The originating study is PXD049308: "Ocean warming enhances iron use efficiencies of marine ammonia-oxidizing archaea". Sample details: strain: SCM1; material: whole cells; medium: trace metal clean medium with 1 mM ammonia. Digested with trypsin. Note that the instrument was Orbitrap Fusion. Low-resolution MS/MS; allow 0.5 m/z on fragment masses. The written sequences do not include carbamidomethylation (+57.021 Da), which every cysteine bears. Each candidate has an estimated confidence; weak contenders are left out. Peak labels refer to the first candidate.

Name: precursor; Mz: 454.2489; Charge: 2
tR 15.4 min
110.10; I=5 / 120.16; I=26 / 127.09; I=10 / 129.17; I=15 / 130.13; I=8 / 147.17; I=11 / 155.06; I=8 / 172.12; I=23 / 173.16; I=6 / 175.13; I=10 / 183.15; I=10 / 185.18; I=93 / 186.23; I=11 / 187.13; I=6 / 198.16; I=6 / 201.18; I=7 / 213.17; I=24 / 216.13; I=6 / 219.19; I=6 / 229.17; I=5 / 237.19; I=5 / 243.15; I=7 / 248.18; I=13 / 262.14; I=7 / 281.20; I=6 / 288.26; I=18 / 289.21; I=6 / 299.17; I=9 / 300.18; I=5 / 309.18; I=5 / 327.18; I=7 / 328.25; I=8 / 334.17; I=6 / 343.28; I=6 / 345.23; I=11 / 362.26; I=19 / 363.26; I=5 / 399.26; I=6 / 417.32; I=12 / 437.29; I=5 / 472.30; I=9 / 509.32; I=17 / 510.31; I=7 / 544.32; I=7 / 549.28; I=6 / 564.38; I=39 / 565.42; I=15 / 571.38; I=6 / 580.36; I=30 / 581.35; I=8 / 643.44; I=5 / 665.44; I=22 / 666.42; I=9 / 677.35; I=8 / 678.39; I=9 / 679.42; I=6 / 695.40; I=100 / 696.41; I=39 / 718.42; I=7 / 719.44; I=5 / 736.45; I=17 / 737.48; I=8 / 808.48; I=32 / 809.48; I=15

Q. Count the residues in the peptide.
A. Residues: 8.

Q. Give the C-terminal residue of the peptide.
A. K = lysine.

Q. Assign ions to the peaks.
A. 147.17 (y1 +K), 248.18 (y2 +T), 362.26 (y3 +N), 509.32 (y4 +F), 580.36 (y5 +A), 695.40 (y6 +D), 808.48 (y7 +L), 213.17 (b2 +VL), 328.25 (b3 +D), 399.26 (b4 +A), 129.17 (y1-H2O), 345.23 (y3-NH3), 677.35 (y6-H2O), 678.39 (y6-NH3), 643.44 (b6-NH3), 185.18 (a2), 120.16 (F immonium), 363.26 (y3 isotope), 510.31 (y4 isotope), 581.35 (y5 isotope), 696.41 (y6 isotope), 809.48 (y7 isotope)

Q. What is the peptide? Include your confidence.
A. VLDAFNTK, 0.99

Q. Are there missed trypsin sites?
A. Missed sites: 0.

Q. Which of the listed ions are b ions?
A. b2, b3 and b4.